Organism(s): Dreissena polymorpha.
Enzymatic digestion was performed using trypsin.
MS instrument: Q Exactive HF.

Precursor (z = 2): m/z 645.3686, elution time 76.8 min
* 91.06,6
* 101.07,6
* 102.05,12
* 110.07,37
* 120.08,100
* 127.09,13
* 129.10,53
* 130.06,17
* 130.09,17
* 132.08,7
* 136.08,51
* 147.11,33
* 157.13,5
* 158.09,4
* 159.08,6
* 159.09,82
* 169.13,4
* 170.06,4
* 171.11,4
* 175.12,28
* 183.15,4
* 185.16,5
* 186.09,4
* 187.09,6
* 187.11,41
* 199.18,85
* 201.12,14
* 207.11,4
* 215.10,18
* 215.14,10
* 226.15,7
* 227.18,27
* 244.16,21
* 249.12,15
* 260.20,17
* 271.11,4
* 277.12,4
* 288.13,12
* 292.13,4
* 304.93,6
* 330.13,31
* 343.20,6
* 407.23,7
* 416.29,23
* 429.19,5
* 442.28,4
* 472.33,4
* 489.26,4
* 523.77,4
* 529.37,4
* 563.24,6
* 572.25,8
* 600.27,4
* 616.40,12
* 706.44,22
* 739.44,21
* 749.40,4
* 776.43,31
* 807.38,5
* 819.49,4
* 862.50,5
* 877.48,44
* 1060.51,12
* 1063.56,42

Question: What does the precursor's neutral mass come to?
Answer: Applying (m/z − 1.00728) × 2 yields 1288.723 Da.

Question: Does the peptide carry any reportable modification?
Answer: Yes, list carbamidomethylation on C5.

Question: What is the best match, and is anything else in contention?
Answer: {"IIWTC[+57.0215]SLGVLK": "99%"}

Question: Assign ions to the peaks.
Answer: 129.10 = y1-H2O, 130.09 = y1-NH3, 147.11 = y1, 159.09 = imm. W, 199.18 = a2, 227.18 = b2, 260.20 = y2, 416.29 = y4, 523.77 = y9-NH3^2, 529.37 = y5, 616.40 = y6, 776.43 = y7, 877.48 = y8, 1063.56 = y9

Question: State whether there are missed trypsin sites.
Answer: The peptide contains none.

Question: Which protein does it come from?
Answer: Amine oxidase domain-containing protein (DPMN_059811, A0A9D4C4L8), residues 266 to 276.